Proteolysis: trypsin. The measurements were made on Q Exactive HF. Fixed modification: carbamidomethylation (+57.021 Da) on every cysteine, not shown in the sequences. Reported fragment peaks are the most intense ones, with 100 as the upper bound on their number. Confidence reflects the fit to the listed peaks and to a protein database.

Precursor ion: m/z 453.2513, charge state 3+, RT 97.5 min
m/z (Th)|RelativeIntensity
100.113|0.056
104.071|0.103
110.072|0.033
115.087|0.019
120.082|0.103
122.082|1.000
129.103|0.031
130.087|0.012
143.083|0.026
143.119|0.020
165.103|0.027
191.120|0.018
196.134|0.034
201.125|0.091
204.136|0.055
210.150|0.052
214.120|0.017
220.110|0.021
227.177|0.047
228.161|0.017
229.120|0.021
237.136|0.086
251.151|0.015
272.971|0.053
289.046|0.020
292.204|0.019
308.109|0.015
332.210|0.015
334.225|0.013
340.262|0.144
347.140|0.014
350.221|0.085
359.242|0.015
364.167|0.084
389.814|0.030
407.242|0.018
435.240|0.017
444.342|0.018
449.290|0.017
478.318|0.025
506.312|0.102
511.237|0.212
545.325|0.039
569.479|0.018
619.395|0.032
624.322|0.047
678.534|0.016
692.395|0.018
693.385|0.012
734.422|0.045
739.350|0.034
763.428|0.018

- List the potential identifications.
  VHLVGIDIFCGK [99%]

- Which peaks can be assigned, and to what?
  H immonium (110.072), F immonium (120.082), y1-18 (129.103), y1-17 (130.087), y2 (204.136), b2 (237.136), b3-18 (332.210), y3-17 (347.140), b3 (350.221), y3 (364.167), internal HLVG (407.242), b4 (449.290), a5 (478.318), b5 (506.312), y4 (511.237), b6 (619.395), y5 (624.322), b7 (734.422), y6 (739.350)

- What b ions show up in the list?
  b2, b3, b4, b5, b6 and b7.